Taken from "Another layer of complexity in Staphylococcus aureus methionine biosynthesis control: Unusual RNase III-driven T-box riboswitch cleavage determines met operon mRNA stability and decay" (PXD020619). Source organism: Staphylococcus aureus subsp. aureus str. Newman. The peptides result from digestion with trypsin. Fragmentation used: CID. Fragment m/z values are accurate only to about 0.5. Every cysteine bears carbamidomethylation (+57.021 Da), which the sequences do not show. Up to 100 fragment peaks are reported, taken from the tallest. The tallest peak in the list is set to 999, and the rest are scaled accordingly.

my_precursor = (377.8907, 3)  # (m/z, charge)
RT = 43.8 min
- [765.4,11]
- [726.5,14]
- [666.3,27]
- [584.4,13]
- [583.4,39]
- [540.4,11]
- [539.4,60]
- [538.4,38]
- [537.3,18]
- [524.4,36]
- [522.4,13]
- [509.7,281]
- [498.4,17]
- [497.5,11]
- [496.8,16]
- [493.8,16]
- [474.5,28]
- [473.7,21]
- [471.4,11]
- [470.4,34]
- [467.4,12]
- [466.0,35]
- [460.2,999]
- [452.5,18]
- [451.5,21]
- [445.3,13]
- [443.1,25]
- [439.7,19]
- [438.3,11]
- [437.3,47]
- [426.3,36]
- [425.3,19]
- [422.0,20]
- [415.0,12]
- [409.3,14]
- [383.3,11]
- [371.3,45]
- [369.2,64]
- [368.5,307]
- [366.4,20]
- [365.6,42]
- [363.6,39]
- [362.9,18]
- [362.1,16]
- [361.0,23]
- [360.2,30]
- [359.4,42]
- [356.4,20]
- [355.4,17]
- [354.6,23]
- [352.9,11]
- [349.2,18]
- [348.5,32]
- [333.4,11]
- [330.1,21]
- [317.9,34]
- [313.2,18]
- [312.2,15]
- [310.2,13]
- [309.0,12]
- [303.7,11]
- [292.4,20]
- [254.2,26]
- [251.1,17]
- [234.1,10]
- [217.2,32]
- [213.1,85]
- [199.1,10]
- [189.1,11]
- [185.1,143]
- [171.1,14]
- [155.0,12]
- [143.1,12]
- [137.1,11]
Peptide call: LVGK(+8)DLDEVK(+8)
Estimated confidence: high, 99%
Monoisotopic mass: 1130.6518 Da; Mass error: -1.3 ppm; Explained intensity: 48%; Bonds covered: 5 of 9; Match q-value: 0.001; Taxon: Staphylococcus aureus; Observed mass: 1130.650 Da
Assignments:
a2: 185.1
b2: 213.1
y2: 254.2
b6++: 317.9
y6++: 363.6
y8++: 460.2
y9++: 509.7